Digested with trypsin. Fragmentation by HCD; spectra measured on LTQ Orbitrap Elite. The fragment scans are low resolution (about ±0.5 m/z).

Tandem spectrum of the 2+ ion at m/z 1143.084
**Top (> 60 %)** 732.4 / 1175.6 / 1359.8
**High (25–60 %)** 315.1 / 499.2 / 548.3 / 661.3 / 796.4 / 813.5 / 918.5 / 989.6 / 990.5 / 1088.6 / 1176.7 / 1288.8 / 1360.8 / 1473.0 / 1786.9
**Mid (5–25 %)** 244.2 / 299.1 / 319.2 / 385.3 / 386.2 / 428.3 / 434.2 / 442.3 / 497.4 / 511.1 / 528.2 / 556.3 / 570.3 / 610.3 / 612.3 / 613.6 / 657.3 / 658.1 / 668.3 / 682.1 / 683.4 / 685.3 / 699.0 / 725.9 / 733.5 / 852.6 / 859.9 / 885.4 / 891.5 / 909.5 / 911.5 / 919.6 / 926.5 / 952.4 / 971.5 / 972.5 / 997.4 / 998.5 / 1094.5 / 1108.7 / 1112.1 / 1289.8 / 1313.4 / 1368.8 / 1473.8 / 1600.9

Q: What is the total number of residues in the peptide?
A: It has 23 residues.

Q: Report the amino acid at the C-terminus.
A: Lysine, symbol K.

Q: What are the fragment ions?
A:
299.1  b3+
319.2  y3+
428.3  b4+
434.2  y4+
499.2  b5+
548.3  y5+
556.3  b6+
661.3  y6+
668.3  b7-NH3+
685.3  b7+
732.4  y7+
733.5  y7+ isotope
796.4  b8-NH3+
813.5  b8+
909.5  b9-NH3+
918.5  y9+
919.6  y9+ isotope
926.5  b9+
971.5  y10-H2O+
989.6  y10+
990.5  y10+ isotope
997.4  b10+
1088.6  y11+
1175.6  y12+
1176.7  y12+ isotope
1288.8  y13+
1289.8  y13+ isotope
1359.8  y14+
1360.8  y14+ isotope
1473.0  y15+
1473.8  y15+ isotope
1600.9  y16+
1786.9  y18+

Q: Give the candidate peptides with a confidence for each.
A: LANEAGEQIALSVASVALNDDGK, probability 99%

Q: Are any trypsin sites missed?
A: None present.

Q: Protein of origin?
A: SLH domain-containing protein (Ccel_3398, B8I1Q1, Ruminiclostridium cellulolyticum), residues 800 to 822.

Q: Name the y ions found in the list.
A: y3, y4, y5, y6, y7, y9, y10, y11, y12, y13, y14, y15, y16 and y18.